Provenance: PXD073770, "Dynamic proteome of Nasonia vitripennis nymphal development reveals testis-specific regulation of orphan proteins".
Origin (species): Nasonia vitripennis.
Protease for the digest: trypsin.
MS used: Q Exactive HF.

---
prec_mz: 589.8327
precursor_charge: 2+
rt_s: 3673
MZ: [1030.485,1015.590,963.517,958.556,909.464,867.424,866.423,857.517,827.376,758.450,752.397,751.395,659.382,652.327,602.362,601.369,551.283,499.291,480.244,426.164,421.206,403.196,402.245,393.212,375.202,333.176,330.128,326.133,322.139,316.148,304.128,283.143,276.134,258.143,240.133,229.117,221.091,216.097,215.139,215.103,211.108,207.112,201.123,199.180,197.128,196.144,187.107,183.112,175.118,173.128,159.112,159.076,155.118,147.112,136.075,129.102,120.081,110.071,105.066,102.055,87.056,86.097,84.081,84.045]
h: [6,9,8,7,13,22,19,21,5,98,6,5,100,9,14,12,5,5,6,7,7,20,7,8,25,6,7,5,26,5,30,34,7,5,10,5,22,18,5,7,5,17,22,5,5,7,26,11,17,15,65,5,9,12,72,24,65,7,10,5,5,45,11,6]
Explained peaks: 86.097: immonium L/I | 87.056: immonium N | 136.075: immonium Y | 159.076: int. GT | 173.128: int. TV-CO | 175.118: y1 | 183.112: int. TV-H2O | 201.123: int. TV | 221.091: b2 | 240.133: int. GTV-H2O | 258.143: int. GTV | 304.128: b3-H2O | 322.139: b3 | 393.212: a4 | 402.245: y3 | 403.196: b4-H2O | 421.206: b4 | 499.291: y10-H2O^2+ | 602.362: y5 | 659.382: y6 | 758.450: y7 | 857.517: y8 | 958.556: y9 | 1015.590: y10
What it could be:
1) YGTVVGSLLNR, 99%
Elemental formula: C52H87N15O16 | Monoisotopic mass: 1177.6455 Da | Error: +4.5 ppm | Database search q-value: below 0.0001 | Residues the ladder does not order: S7-L8, L9-N10
Probable second peptide in the scan: FYDVTAFGEK (2+), giving 147.112: y1 | 333.176: y3 | 426.164: b3 | 480.244: y4 | 551.283: y5 | 652.327: y6 | 751.395: y7 | 866.423: y8